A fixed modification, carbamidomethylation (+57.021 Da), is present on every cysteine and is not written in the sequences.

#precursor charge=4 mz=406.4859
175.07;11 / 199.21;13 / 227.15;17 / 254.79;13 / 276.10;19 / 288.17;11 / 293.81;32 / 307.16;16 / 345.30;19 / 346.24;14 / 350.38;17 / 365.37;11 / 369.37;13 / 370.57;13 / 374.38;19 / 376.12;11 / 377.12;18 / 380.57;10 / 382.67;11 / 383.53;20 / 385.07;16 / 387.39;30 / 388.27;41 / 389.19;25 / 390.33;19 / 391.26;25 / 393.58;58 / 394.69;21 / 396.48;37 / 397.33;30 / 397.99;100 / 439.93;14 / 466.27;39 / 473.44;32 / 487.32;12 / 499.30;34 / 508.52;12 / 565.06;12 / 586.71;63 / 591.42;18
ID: SHGILLGVVGSDVTLR
Estimated confidence: 90%
Mods: none; Matched intensity: 11%; Bond coverage: 5 of 15; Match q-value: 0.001; From protein: Voltage-dependent calcium channel subunit alpha-2/delta-4 (Cacna2d4, Q5RJF7); Protein positions: 502-517; Neutral mass: 1621.914 Da
Labelled peaks:
- y1 +R, 175.07
- y2 +L, 288.17
- y7(2+), 374.38
- y9(2+) +VV, 473.44
- b5(2+), 254.79
- b4-H2O, 377.12

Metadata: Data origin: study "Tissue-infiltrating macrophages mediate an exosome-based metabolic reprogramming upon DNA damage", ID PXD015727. This sample is of Mus musculus origin. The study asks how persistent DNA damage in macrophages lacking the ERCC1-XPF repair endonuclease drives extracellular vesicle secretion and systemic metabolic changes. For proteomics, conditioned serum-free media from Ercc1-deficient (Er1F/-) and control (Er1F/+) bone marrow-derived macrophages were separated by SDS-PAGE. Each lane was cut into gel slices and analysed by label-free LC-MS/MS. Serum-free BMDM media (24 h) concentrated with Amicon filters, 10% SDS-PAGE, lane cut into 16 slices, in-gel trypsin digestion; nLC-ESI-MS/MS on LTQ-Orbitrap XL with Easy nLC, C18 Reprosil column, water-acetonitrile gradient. Recorded for this sample: run type: fraction series; material: bone marrow-derived macrophage conditioned medium; medium: serum-free medium; time: 24 hours culture; extract: SDS-PAGE gel slices, in-gel trypsin digest. Digestion enzyme: trypsin. Fragment m/z values are accurate only to about 0.5.